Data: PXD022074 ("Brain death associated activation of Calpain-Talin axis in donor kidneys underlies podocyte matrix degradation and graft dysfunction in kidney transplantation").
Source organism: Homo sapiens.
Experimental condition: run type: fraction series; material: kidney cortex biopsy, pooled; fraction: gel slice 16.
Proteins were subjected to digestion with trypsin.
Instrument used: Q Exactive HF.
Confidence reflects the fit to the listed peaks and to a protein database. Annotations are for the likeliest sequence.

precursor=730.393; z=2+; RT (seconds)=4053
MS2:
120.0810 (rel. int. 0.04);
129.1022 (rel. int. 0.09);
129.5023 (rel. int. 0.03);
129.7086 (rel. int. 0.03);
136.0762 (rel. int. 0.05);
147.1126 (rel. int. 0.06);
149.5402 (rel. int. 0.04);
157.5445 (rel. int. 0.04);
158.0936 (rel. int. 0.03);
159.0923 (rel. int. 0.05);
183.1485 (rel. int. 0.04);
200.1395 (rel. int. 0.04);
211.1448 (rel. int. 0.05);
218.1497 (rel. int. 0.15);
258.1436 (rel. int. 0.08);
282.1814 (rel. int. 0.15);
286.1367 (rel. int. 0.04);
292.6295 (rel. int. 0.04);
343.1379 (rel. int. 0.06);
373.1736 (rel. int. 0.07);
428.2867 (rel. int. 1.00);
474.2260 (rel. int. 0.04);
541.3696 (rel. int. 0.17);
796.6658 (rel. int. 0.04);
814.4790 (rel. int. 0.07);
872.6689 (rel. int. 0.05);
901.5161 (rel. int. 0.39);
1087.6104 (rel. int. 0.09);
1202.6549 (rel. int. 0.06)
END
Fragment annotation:
  428.2867 y4
  901.5161 y8
  541.3696 y5
  282.1814 int(PLA)
  218.1497 y2
  1087.6104 y10
  129.1022 y1-18
  258.1436 b3
  814.4790 y7
  373.1736 b4
  147.1126 y1
  1202.6549 y11
  211.1448 int(LP)
  159.0923 W immonium
  200.1395 y2-18
  286.1367 int(GLD)
  183.1485 int(LP-28)
Proposed peptide: SGLDSVSSWLPLAK (confidence 0.99)
Modified residues: none; Theoretical neutral mass: 1458.7718 Da; Backbone bonds with an ion: 8 of 13; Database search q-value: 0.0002; Organism: Homo sapiens; Neutral mass: 1458.771 Da; Order not fixed by the main ion series: S1-L3, S5-V6, S8-W9, P11-L12